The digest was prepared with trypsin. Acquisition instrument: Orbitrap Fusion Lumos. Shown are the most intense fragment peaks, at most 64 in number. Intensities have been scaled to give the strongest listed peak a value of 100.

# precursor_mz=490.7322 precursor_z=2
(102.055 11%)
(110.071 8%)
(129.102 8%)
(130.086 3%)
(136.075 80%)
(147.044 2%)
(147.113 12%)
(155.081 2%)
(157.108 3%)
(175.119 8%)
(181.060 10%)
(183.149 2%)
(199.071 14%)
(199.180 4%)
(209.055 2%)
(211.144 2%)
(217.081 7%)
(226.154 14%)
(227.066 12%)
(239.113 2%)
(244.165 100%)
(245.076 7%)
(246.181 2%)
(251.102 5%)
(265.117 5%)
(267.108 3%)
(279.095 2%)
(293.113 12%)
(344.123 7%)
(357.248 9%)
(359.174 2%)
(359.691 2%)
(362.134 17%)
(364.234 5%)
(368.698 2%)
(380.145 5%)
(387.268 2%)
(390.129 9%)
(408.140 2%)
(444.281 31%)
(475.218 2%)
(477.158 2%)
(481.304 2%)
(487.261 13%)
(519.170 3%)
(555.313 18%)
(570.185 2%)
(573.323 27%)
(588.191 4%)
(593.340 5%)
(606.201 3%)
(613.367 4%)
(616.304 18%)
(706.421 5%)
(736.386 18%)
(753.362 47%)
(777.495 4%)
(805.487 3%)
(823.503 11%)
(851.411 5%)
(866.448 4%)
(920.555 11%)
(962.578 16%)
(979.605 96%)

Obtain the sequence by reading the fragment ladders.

The uncharged mass of the precursor at m/z 490.7322 (2+) is 979.450 Da.

The y-ion series, read from the C-terminus, with a start of 19.018 (water plus a proton):
y1 147.113: +128.095 = K
y2 244.165: +97.052 = P
y3 357.248: +113.083 = L/I
y4 444.281: +87.033 = S
y5 573.323: +129.042 = E
y6 736.386: +163.063 = Y
y7 851.411: +115.025 = D
Final y -> MH+: 129.05 = E

b ions: N-terminus first, starting mass one proton (1.007):
b2 245.076: +244.069 = possibly D + E, or M(+15.99) + P (order not shown)
b3 408.140: +163.064 = Y

EDYESLPK is the matched peptide, and its calculated mass is 979.450 Da. Note that the steps do not separate L from I.

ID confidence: confident, 99%
Labelled peaks: 147.113 -> y1+ +K | 244.165 -> y2+ +P | 357.248 -> y3+ +L | 444.281 -> y4+ +S | 573.323 -> y5+ +E | 736.386 -> y6+ +Y | 368.698 -> y6++ | 851.411 -> y7+ +D | 245.076 -> b2+ +ED | 408.140 -> b3+ +Y | 129.102 -> y1-H2O+ | 130.086 -> y1-NH3+ | 226.154 -> y2-H2O+ | 555.313 -> y5-H2O+ | 359.691 -> y6-H2O++ | 227.066 -> b2-H2O+ | 390.129 -> b3-H2O+ | 519.170 -> b4-H2O+ | 606.201 -> b5-H2O+ | 102.055 -> a1+ | 217.081 -> a2+ | 380.145 -> a3+ | 183.149 -> internal-LP-CO | 211.144 -> internal-LP | 251.102 -> internal-DY-CO | 265.117 -> internal-YE-CO | 279.095 -> internal-DY | 293.113 -> internal-YE | 136.075 -> Y immonium